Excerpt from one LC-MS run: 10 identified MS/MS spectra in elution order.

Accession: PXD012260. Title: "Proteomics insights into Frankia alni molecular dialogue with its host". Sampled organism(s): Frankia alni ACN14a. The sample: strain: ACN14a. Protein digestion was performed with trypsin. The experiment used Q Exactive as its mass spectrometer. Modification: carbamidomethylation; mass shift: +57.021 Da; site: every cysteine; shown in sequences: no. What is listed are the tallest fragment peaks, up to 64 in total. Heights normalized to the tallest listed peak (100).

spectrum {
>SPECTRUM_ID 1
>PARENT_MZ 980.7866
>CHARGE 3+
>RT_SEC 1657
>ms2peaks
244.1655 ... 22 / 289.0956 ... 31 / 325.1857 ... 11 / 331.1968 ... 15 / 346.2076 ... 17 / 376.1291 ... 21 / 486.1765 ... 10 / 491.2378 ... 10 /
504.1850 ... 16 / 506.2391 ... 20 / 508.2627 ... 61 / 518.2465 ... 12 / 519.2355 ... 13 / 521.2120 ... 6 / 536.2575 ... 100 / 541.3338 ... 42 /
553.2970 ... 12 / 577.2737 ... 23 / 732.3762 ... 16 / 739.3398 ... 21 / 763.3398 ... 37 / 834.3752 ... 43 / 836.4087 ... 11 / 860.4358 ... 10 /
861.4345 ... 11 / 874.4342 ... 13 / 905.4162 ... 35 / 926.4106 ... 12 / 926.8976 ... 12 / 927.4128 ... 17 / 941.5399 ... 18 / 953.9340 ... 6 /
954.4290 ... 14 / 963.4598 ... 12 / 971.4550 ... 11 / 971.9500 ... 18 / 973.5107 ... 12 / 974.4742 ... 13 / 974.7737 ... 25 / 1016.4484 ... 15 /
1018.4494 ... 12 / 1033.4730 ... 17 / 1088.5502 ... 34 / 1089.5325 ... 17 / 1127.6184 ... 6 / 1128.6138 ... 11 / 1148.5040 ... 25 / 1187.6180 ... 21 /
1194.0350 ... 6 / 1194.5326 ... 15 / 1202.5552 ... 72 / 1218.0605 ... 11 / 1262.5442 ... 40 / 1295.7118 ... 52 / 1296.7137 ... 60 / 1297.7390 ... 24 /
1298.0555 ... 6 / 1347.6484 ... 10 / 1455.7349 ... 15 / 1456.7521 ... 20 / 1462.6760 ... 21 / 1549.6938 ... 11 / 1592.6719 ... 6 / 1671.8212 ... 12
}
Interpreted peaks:
346.2076 → y3 +AQK
506.2391 → y4 +C
577.2737 → y5 +A
763.3398 → y7 +GE
834.3752 → y8 +A
905.4162 → y9 +A
1033.4730 → y10 +Q
1148.5040 → y11 +D
1262.5442 → y12 +N
739.3398 → y14(2+) +SK
926.4106 → y17(2+) +VCD
1202.5552 → y22(2+)
536.2575 → b6
732.3762 → b8 +PV
860.4358 → b9 +Q
973.5107 → b10 +I
1088.5502 → b11 +D
1187.6180 → b12 +V
1347.6484 → b13 +C
1462.6760 → b14 +D
1549.6938 → b15 +S
953.9340 → b18(2+) +KND
1016.4484 → y10-17
1194.0350 → y22-17(2+)
518.2465 → b6-18
519.2355 → b6-17
508.2627 → a6
974.7737 → precursor-17(3+)
325.1857 → internal PVQ
553.2970 → internal PVQID
861.4345 → b9 13C
954.4290 → b18(2+) 13C
1194.5326 → y22-17(2+) 13C
Proposed peptide: GGINGHPVQIDVCDSKNDQAAGEACAQK selected as M+1 (99%)
Calculated monoisotopic mass: 2938.3298 Da; Order not fixed by the main ion series: G1-H6, P7-V8, G22-E23, A26-K28

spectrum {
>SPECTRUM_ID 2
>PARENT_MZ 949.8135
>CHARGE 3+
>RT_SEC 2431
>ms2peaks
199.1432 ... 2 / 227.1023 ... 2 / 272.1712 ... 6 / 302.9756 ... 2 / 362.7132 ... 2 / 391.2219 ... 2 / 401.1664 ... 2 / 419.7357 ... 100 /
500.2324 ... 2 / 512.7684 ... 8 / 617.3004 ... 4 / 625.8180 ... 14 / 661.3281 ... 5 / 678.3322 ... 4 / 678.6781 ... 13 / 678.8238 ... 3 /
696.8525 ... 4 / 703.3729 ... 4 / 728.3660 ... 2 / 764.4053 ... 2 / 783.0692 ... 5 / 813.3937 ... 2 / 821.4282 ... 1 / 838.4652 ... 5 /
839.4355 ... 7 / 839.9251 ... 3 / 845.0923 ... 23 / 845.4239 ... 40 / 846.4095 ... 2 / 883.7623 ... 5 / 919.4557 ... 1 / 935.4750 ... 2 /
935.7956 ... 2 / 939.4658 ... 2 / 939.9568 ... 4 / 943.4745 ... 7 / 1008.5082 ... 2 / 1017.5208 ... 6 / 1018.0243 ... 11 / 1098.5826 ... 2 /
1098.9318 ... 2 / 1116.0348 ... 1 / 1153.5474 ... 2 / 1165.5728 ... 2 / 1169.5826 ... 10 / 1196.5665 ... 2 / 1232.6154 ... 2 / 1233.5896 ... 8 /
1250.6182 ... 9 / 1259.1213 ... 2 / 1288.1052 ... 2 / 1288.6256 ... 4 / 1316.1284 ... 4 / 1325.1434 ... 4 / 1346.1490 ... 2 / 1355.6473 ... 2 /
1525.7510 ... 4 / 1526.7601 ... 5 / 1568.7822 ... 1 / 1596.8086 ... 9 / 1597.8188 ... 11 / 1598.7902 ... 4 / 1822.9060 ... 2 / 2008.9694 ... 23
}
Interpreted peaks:
272.1712 → y2 +PR
362.7132 → y7(2+)
391.2219 → y8(2+) +G
838.4652 → y9 +G
419.7357 → y9(2+)
512.7684 → y11(2+) +AD
1250.6182 → y13 +PE
625.8180 → y13(2+)
661.3281 → y14(2+) +A
696.8525 → y15(2+) +A
839.4355 → y17(2+) +WV
939.4658 → y19(2+) +AE
1017.5208 → y20(2+) +R
845.0923 → y25(3+)
199.1432 → b2 +VV
500.2324 → b5 +DGE
813.3937 → b8 +VVD
1169.5826 → b11 +RAE
1355.6473 → b12 +W
678.3322 → b12(2+)
1525.7510 → b14 +VA
1596.8086 → b15 +A
1822.9060 → b17 +PE
2008.9694 → b19 +AD
1288.1052 → b26(2+)
764.4053 → y8-17
821.4282 → y9-17
935.4750 → y10-18
1232.6154 → y13-18
1233.5896 → y13-17
617.3004 → y13-17(2+)
1008.5082 → y20-18(2+)
1116.0348 → y22-17(2+)
1316.1284 → y26-17(2+)
1165.5728 → b24-18(2+)
943.4745 → precursor-18(3+)
227.1023 → internal PE
401.1664 → internal VDGE
845.4239 → y25(3+) 13C
1018.0243 → y20(2+) 13C
1526.7601 → b14 13C
1597.8188 → b15 13C
Proposed peptide: VVDGEVVDRAEWVAAPEADGGPAGARPR selected as M+1 (99%)
Calculated monoisotopic mass: 2845.4107 Da; Order not fixed by the main ion series: G4-E5, V6-D8, A10-E11, P16-E17, A18-D19, P22-R26, P27-R28

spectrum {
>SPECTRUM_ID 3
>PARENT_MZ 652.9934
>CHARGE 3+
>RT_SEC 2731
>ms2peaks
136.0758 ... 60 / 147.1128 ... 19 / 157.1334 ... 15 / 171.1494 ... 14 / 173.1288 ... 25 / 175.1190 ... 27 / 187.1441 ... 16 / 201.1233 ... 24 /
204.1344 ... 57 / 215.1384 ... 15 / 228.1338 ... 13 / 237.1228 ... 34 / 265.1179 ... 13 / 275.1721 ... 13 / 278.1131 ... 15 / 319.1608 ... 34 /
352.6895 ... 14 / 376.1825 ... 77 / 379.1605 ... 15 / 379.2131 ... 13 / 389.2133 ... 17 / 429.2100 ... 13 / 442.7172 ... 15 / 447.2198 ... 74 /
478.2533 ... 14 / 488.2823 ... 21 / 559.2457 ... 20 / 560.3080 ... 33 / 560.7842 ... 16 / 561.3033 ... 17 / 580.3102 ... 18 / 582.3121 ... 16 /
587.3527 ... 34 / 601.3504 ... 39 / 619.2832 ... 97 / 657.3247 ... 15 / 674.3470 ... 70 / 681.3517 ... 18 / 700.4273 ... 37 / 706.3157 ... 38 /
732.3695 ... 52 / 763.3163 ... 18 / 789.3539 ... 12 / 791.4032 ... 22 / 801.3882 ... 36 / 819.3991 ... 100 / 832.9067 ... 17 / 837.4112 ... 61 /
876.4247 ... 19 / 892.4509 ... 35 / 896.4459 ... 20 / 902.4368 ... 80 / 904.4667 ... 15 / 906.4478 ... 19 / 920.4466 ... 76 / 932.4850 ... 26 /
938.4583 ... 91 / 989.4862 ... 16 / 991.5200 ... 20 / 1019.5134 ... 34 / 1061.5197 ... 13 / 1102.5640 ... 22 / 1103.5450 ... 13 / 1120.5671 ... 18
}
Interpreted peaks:
147.1128 → y1 +K
204.1344 → y2 +G
319.1608 → y3 +N(+0.98)
376.1825 → y4 +G
447.2198 → y5 +A
560.3080 → y6 +L
674.3470 → y7 +N
837.4112 → y8 +Y
938.4583 → y9 +T
619.2832 → b5
732.3695 → b6 +I
819.3991 → b7 +S
920.4466 → b8 +T
1019.5134 → b9 +V
1120.5671 → b10 +T
560.7842 → b10(2+)
791.4032 → b14(2+)
657.3247 → y7-17
801.3882 → b7-18
902.4368 → b8-18
1103.5450 → b10-17
892.4509 → a8
991.5200 → a9
173.1288 → internal IS-28
201.1233 → internal IS
228.1338 → internal NL
237.1228 → internal TY-28
265.1179 → internal TY
278.1131 → internal YN
379.1605 → internal TYN
136.0758 → immonium Y
Proposed peptide: ERFGEISTVTYNLAGN(+0.98)GK (98%)
Calculated monoisotopic mass: 1955.9589 Da; Order not fixed by the main ion series: E1-E5

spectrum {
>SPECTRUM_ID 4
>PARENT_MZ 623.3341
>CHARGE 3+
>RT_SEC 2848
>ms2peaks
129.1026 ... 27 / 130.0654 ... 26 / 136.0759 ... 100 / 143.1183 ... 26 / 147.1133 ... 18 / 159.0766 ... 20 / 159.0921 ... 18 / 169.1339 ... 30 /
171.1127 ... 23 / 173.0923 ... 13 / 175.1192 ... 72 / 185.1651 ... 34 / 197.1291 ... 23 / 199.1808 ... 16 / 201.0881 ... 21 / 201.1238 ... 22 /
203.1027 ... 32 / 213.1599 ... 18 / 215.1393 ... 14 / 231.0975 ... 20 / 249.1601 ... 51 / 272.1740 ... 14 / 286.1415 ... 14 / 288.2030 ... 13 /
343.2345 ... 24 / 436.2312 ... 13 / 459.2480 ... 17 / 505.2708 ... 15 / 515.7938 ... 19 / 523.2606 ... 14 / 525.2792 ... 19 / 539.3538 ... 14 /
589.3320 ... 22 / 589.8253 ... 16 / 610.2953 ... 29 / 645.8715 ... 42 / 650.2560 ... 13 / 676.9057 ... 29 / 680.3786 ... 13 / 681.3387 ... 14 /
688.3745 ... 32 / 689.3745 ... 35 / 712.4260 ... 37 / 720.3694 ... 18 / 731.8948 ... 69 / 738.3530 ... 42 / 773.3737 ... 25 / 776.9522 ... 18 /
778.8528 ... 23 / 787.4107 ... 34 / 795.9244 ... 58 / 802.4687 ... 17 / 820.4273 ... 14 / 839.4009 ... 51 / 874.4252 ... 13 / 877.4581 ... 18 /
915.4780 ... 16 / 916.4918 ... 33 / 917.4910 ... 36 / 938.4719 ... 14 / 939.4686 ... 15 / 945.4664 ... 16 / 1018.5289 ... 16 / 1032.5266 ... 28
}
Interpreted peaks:
175.1192 → y1 +R
515.7938 → y9(2+)
589.3320 → y10(2+) +F
645.8715 → y11(2+) +L
731.8948 → y13(2+) +GD
795.9244 → y14(2+) +Q
877.4581 → y15(2+) +Y
680.3786 → y6-17
787.4107 → b14-18(2+)
249.1601 → a2
286.1415 → internal GDL
136.0759 → immonium Y
Proposed peptide: LYQGDLFVYAPRPATR selected as M+1 (90%)
Calculated monoisotopic mass: 1865.9788 Da; Order not fixed by the main ion series: G4-D5, V8-T15

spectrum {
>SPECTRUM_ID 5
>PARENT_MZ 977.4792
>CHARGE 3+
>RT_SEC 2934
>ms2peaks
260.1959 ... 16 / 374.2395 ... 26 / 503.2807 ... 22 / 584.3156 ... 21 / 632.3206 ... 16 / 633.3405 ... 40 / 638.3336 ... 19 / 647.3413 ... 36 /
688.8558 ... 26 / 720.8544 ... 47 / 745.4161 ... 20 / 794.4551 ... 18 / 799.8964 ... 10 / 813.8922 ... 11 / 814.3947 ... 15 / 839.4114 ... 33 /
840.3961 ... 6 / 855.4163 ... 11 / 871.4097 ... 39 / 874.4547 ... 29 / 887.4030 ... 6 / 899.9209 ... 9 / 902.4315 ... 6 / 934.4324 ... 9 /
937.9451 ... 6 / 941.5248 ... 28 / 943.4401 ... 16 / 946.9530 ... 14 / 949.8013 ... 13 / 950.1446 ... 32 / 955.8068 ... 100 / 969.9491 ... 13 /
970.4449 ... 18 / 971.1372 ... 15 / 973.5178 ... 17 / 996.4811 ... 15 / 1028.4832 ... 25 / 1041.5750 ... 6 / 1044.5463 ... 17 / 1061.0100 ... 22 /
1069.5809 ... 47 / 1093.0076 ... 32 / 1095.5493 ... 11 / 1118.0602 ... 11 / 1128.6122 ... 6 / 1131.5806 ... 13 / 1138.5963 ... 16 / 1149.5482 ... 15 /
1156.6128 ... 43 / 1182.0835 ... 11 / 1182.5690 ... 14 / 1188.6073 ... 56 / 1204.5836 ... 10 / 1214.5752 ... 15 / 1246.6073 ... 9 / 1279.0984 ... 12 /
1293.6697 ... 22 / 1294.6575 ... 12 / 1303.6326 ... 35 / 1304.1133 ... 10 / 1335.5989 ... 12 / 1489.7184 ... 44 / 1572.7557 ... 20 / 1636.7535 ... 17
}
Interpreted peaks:
260.1959 → y2 +LK
374.2395 → y3 +N
503.2807 → y4 +E
632.3206 → y5 +E
745.4161 → y6 +L
874.4547 → y7 +E
973.5178 → y8 +V
1044.5463 → y9 +A
1131.5806 → y10 +S
1188.6073 → y11 +G
1303.6326 → y12 +D
1489.7184 → y13 +W
1636.7535 → y14 +M(+15.99)
887.4030 → y15(2+) +H
584.3156 → b6
794.4551 → b8 +PL
941.5248 → b9 +F
1069.5809 → b10 +Q
1156.6128 → b11 +S
1293.6697 → b12 +H
647.3413 → b12(2+)
720.8544 → b13(2+) +M(+15.99)
813.8922 → b14(2+) +W
871.4097 → b15(2+) +D
899.9209 → b16(2+) +G
943.4401 → b17(2+) +S
1028.4832 → b19(2+) +AV
1093.0076 → b20(2+) +E
1149.5482 → b21(2+) +L
1335.5989 → b24(2+) +EEN
1572.7557 → y14-64
1138.5963 → b11-18
638.3336 → b12-18(2+)
934.4324 → b17-18(2+)
969.9491 → b18-18(2+)
970.4449 → b18-17(2+)
1128.6122 → a11
955.8068 → precursor-64(3+)
971.1372 → precursor-18(3+)
814.3947 → b14(2+) 13C
Proposed peptide: VAAGREPLFQSHM(+15.99)WDGSAVELEENLK selected as M+1 (99%)
Calculated monoisotopic mass: 2928.4076 Da; Order not fixed by the main ion series: V1-E6, P7-L8, L25-K26

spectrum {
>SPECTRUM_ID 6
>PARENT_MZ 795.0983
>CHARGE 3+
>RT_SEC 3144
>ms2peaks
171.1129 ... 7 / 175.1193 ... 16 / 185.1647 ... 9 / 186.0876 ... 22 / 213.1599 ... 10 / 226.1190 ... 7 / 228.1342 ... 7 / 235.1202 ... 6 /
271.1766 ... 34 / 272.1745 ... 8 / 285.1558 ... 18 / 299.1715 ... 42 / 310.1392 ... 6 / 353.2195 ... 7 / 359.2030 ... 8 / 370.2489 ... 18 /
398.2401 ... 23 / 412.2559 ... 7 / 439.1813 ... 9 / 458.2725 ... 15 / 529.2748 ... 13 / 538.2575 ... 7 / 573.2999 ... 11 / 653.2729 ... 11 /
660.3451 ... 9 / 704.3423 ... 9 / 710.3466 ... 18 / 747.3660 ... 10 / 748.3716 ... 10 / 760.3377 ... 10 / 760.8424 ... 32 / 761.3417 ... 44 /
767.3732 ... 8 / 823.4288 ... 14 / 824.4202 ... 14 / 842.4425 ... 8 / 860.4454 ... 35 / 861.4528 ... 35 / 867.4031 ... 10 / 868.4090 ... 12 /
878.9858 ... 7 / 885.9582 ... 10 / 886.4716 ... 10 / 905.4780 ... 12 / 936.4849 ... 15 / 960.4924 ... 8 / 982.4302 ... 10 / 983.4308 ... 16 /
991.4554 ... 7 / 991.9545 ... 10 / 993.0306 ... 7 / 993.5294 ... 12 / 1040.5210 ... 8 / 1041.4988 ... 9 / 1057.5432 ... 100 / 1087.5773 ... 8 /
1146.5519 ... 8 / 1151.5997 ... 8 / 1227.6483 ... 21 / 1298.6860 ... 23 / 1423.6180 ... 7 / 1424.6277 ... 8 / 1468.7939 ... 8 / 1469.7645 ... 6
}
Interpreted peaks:
710.3466 → y7
823.4288 → y8 +L
960.4924 → y9 +H
1057.5432 → y10 +P
529.2748 → y10(2+)
1227.6483 → y12 +GI
1298.6860 → y13 +A
1468.7939 → y15 +GL
842.4425 → y18(2+) +SGA
885.9582 → y19(2+) +S
936.4849 → y20(2+) +T
993.0306 → y21(2+) +L
186.0876 → b3 +GGA
299.1715 → b4 +I
398.2401 → b5 +V
1040.5210 → y10-17
271.1766 → a4
993.5294 → y21(2+) 13C
Proposed peptide: GGAIVLTSSGAGLAGIPHLGAYNASK selected as M+1 (99%)
Calculated monoisotopic mass: 2381.2703 Da; Order not fixed by the main ion series: G1-A3, S9-A11, G12-L13, G15-I16, G20-K26

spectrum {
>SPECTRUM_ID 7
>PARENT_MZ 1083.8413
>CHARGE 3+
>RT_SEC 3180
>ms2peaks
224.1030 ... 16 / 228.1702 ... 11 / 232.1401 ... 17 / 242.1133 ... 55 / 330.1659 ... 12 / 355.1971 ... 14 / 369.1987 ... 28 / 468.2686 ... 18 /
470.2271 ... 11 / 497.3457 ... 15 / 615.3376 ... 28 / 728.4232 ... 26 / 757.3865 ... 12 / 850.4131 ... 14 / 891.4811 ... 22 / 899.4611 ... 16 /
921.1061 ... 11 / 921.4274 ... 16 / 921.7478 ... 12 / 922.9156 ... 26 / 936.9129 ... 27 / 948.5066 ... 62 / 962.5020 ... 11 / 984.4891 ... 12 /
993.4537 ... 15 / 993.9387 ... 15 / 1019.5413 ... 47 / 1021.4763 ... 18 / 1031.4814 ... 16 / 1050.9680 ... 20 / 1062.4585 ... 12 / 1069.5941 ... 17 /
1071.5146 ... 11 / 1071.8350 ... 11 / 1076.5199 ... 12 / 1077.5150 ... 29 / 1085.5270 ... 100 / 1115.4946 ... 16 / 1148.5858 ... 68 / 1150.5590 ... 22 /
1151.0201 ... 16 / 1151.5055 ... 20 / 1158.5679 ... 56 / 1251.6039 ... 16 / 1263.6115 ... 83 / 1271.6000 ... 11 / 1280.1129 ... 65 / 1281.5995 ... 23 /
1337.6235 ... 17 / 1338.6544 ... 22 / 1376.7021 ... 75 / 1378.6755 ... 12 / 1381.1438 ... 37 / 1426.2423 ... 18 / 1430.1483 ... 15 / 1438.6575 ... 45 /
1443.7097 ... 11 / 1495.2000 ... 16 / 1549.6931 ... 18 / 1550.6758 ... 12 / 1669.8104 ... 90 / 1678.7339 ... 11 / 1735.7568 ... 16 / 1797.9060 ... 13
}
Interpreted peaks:
232.1401 → y2 +GR
369.1987 → y3 +H
468.2686 → y4 +V
615.3376 → y5 +F
728.4232 → y6 +L
891.4811 → y7 +Y
948.5066 → y8 +G
1019.5413 → y9 +A
1148.5858 → y10 +E
1263.6115 → y11 +D
1376.7021 → y12 +L
757.3865 → y13(2+) +H
850.4131 → y15(2+) +EG
1158.5679 → y20(2+)
1251.6039 → y21(2+) +W
1280.1129 → y22(2+) +G
1337.6235 → y23(2+) +D
1381.1438 → y24(2+) +S
1438.6575 → y25(2+) +D
1495.2000 → y26(2+) +L
1549.6931 → b14
1678.7339 → b15 +E
1735.7568 → b16 +G
936.9129 → b17(2+) +H
993.4537 → b18(2+) +L
1050.9680 → b19(2+) +D
1115.4946 → b20(2+) +E
1076.5199 → y19-17(2+)
1271.6000 → y22-17(2+)
1430.1483 → y25-17(2+)
242.1133 → b3-18
355.1971 → b4-18
470.2271 → b5-18
1062.4585 → b10-18
330.1659 → internal TLD
Proposed peptide: GTTLDSDGWFPTRDEGHLDEAGYLFVHGR selected as M+1 (99%)
Calculated monoisotopic mass: 3247.4959 Da; Order not fixed by the main ion series: G1-T3, F10-D14, G28-R29

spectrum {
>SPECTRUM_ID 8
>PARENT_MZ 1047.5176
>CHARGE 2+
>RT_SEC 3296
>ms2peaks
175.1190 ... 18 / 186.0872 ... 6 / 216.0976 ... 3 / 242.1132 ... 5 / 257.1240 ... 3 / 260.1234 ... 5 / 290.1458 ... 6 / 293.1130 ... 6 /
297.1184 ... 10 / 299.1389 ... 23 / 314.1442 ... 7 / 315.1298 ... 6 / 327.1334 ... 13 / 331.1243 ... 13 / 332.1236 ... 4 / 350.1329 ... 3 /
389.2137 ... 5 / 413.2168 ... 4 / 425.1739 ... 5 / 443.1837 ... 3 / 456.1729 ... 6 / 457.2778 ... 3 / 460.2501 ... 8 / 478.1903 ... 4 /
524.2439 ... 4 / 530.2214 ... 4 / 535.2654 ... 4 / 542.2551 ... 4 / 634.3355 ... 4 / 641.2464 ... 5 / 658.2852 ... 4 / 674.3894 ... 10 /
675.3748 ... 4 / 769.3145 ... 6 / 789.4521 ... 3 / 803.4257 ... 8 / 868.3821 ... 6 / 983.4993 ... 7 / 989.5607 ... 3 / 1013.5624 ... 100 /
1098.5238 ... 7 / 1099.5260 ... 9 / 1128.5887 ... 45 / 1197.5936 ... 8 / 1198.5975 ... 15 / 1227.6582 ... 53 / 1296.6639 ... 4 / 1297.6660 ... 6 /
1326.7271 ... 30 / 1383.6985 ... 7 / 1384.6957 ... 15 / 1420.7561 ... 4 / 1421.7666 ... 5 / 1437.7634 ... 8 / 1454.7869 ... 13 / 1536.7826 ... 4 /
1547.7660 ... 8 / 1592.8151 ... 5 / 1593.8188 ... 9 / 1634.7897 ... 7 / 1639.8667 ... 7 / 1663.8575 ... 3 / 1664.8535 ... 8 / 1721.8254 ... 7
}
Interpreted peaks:
175.1190 → y1 +R
535.2654 → y4 +QTM
634.3355 → y5 +V
983.4993 → y8 +SYV
1098.5238 → y9 +D
1197.5936 → y10 +V
1296.6639 → y11 +V
1383.6985 → y12 +S
260.1234 → b3 +TGT
242.1132 → b3-18
1099.5260 → y9 13C
1198.5975 → y10 13C
1297.6660 → y11 13C
1384.6957 → y12 13C
Proposed peptide: TGTLSSYSVVDSYVVQTMR selected as M+1 (90%)
Calculated monoisotopic mass: 2092.0147 Da; Order not fixed by the main ion series: T1-T3, L4-Y7, S12-V14, Q16-M18

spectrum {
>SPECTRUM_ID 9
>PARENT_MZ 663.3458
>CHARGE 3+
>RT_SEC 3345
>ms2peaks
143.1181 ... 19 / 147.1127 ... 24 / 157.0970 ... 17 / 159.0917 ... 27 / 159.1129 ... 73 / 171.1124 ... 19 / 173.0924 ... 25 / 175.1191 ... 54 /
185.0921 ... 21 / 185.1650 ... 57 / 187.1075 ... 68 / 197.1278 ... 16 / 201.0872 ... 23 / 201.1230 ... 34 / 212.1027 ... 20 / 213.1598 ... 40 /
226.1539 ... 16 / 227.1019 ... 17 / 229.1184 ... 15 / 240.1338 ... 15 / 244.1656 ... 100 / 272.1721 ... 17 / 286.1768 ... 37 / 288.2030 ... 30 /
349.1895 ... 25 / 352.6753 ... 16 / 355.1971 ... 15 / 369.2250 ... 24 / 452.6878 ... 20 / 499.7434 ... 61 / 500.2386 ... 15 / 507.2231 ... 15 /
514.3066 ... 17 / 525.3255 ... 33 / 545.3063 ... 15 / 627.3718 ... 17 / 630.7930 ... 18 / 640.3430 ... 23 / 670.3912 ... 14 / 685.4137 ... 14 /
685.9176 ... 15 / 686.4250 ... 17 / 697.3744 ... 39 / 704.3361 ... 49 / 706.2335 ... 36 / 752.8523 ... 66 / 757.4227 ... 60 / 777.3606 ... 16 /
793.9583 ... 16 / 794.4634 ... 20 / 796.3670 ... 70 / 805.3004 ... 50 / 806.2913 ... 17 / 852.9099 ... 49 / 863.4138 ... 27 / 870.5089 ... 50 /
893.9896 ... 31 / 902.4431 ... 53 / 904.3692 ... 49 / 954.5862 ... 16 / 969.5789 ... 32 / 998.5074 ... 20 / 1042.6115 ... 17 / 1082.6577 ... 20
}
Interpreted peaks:
147.1127 → y1 +K
244.1656 → y2 +P
670.3912 → y6
757.4227 → y7 +S
870.5089 → y8 +L
969.5789 → y9 +V
1082.6577 → y10 +I
706.2335 → b7
805.3004 → b8 +V
904.3692 → b9 +V
226.1539 → y2-18
Proposed peptide: M(+15.99)ADADADVVIVLSQQGLPK selected as M+2 (99%)
Calculated monoisotopic mass: 1985.0139 Da; Order not fixed by the main ion series: M1-D7, Q14-L17

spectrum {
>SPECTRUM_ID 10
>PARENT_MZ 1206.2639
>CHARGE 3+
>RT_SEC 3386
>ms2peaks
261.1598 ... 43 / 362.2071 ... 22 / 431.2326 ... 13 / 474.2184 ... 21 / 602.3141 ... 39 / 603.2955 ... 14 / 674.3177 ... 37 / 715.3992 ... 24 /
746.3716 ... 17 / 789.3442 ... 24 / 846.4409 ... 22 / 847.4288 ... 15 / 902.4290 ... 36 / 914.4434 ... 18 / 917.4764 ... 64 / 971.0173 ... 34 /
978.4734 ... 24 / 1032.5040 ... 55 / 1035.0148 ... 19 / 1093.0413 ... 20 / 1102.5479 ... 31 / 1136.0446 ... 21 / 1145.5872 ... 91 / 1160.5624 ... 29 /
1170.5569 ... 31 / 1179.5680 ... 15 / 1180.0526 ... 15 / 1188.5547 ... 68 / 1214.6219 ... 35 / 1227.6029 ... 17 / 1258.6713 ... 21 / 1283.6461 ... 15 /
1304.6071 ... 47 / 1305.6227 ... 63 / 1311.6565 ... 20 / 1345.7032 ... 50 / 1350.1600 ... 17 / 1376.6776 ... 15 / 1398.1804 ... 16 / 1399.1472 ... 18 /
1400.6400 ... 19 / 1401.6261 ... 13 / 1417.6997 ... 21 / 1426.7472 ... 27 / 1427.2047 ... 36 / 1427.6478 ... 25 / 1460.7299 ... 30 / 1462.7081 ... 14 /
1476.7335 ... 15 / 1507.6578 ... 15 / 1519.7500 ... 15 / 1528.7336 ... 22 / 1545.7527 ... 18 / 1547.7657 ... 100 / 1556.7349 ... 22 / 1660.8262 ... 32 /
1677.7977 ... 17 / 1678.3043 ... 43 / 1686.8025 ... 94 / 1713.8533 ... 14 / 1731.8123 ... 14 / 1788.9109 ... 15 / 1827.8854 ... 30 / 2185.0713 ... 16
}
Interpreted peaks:
474.2184 → y4
602.3141 → y5 +K
715.3992 → y6 +I
846.4409 → y7 +M
917.4764 → y8 +A
1032.5040 → y9 +D
1145.5872 → y10 +L
1258.6713 → y11 +I
1345.7032 → y12 +S
1460.7299 → y13 +D
1547.7657 → y14 +S
1788.9109 → y16 +QI
1214.6219 → y22(2+)
1311.6565 → y24(2+) +GH
1519.7500 → y28(2+)
1678.3043 → y31(2+) +TSE
261.1598 → b2 +LF
362.2071 → b3 +T
1188.5547 → b11
1400.6400 → b13 +PD
1528.7336 → b14 +K
1827.8854 → b17 +IAD
914.4434 → b17(2+)
978.4734 → b18(2+) +Q
1035.0148 → b19(2+) +I
1136.0446 → b21(2+) +SD
1179.5680 → b22(2+) +S
1350.1600 → b25(2+) +ILD
1686.8025 → b31(2+)
1417.6997 → y26-18(2+)
431.2326 → b4-18
746.3716 → b7-18
847.4288 → b8-18
1283.6461 → b24-18(2+)
1376.6776 → b26-18(2+)
1677.7977 → b31-18(2+)
1160.5624 → a11
Proposed peptide: LFTSESVTEGHPDKIADQISDSILDAMIKDDPK selected as M+1 (99%)
Calculated monoisotopic mass: 3614.7662 Da; Order not fixed by the main ion series: L1-F2, S4-E5, S6-E9, G10-H11, P12-D13, I15-D17, P32-K33